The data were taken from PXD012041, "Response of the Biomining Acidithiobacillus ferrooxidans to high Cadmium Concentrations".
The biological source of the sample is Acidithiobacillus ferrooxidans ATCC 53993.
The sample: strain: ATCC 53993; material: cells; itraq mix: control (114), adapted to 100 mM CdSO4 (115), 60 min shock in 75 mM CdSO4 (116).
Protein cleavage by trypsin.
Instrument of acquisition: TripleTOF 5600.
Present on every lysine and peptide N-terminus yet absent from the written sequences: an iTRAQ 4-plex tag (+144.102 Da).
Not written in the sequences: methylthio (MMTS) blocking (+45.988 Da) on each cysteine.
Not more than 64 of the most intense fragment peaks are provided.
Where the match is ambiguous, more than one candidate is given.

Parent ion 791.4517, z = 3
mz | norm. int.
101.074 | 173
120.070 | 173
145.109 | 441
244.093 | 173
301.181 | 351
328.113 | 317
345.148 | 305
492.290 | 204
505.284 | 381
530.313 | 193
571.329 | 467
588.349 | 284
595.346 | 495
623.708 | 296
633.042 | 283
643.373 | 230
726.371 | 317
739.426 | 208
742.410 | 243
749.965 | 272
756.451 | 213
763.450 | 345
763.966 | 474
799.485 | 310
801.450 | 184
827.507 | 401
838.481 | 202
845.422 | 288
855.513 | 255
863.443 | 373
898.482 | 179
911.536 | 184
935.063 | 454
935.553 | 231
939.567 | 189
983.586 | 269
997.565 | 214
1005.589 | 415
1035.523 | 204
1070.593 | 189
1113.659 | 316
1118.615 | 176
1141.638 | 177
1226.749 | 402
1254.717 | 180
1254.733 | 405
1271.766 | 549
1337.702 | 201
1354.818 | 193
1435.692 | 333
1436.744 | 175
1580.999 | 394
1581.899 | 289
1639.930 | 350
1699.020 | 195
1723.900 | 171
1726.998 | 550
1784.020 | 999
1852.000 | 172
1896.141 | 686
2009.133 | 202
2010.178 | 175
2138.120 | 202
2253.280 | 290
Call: VSTRPAVQSALKAEGLLQDT
Assignment confidence: 0.99
Not ruled out: none close
Modifications: only the fixed ones; Chemical formula: C97[13C]6H178N28[15N]2O33; Precursor error: +0.8 ppm; Cleavages seen: 13 of 19; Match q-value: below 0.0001; Source protein: Glutathione transferase GstA (DN052_09320, A0A2W1K1U7); Position in protein: 185-204; Species: Acidithiobacillus ferrooxidans
Annotation:
| m/z | ion |
|---|---|
| 145.11 | cleaved tag |
| 492.29 | b8(2+) |
| 571.33 | b10(2+) |
| 588.35 | b4 |
| 739.43 | b6-NH3 |
| 756.45 | b6 |
| 763.97 | b12(2+) |
| 799.49 | b13(2+) |
| 838.48 | b7-NH3 |
| 855.51 | b7 |
| 983.59 | b8 |
| 1005.59 | b17(2+) |
| 1070.59 | b9 |
| 1118.62 | y9 |
| 1141.64 | b10 |
| 1254.73 | b11 |
| 1727.00 | b14 |
| 1784.02 | b15 |
| 2010.18 | b17 |
| 2253.28 | b19 |